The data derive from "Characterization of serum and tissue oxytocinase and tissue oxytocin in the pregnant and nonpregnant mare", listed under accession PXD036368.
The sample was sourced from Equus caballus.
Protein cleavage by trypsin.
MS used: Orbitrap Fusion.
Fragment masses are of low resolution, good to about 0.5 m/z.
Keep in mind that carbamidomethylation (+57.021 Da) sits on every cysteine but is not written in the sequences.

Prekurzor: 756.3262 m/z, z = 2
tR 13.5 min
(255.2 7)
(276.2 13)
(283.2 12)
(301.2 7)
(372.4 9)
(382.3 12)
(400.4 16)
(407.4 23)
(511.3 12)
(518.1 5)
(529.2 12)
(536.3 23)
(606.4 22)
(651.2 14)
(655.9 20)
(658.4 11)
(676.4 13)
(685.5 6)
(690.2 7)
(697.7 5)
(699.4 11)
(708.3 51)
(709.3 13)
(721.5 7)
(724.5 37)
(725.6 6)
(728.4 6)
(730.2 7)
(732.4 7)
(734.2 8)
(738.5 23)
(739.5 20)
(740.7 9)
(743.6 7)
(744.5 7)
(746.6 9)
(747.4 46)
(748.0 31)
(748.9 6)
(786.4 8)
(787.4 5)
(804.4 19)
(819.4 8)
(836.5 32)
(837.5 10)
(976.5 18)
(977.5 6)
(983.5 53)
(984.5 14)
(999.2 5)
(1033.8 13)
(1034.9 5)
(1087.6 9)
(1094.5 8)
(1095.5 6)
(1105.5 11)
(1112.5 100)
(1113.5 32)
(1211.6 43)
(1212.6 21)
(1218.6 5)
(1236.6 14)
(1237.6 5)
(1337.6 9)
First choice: GGSVVEM(ox)QGDEMTR
ID confidence: near certain
Monoisotopic mass: 1510.6392 Da | Precursor mass error: -0.9 ppm | Intensity explained: 75% | Backbone bonds with an ion: 12 of 13 | Protein match: isocitrate dehydrogenase (NADP(+)) (IDH1, A0A9L0TM63) | Residues: 234-247 | Taxon: Equus caballus | Neutral mass: 1510.638 Da
Explained peaks: 276.2: y2, 407.4: y3, 536.3: y4, 651.2: y5, 708.3: y6, 836.5: y7, 983.5: y8, 1112.5: y9, 1211.6: y10, 606.4: y10++, 655.9: y11++, 699.4: y12++, 301.2: b4, 400.4: b5, 529.2: b6, 676.4: b7, 804.4: b8, 976.5: b10, 1105.5: b11, 1236.6: b12, 1337.6: b13, 819.4: y7-NH3, 1094.5: y9-H2O, 283.2: b4-H2O, 382.3: b5-H2O, 511.3: b6-H2O, 658.4: b7-H2O, 786.4: b8-H2O, 1087.6: b11-H2O, 1218.6: b12-H2O, 372.4: a5, 747.4: precursor-H2O++, 709.3: y6 isotope, 837.5: y7 isotope, 977.5: b10 isotope, 984.5: y8 isotope, 1113.5: y9 isotope, 1212.6: y10 isotope, 1237.6: b12 isotope